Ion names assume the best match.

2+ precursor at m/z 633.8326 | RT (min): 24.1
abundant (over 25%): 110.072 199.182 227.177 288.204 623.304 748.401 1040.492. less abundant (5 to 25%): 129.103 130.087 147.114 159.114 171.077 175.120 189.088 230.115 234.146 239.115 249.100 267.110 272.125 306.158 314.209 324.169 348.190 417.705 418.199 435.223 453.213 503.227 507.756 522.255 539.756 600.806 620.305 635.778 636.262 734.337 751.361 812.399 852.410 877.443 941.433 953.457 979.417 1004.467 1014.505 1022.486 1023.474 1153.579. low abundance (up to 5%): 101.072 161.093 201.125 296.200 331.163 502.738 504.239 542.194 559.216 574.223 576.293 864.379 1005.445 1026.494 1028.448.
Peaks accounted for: 147.11 = y1; 234.15 = y2; 348.19 = y3; 435.22 = y4; 522.26 = y5; 623.30 = y6; 751.36 = y7; 852.41 = y8; 953.46 = y9; 1040.49 = y10; 1153.58 = y11; 227.18 = b2; 314.21 = b3; 129.10 = y1-H2O; 130.09 = y1-NH3; 331.16 = y3-NH3; 418.20 = y4-NH3; 734.34 = y7-NH3; 417.71 = y8-H2O^2; 1022.49 = y10-H2O; 1023.47 = y10-NH3; 296.20 = b3-H2O; 199.18 = a2; 161.09 = internal ST-CO; 171.08 = internal ST-H2O; 189.09 = internal ST; 201.13 = internal LS; 230.12 = internal TQ; 101.07 = immonium Q
Suggested sequence: LLSTTQTSSNSK (prob. 0.99)
Calculated mass: 1265.6463 Da | Explained intensity: 54% | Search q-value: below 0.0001 | Order not shown by the fragments: none

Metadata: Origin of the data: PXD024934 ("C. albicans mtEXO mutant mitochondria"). Species of origin: Candida albicans. The protein sample was treated with trypsin for digestion. The instrument in this experiment was LTQ Orbitrap Elite; ions were fragmented by HCD.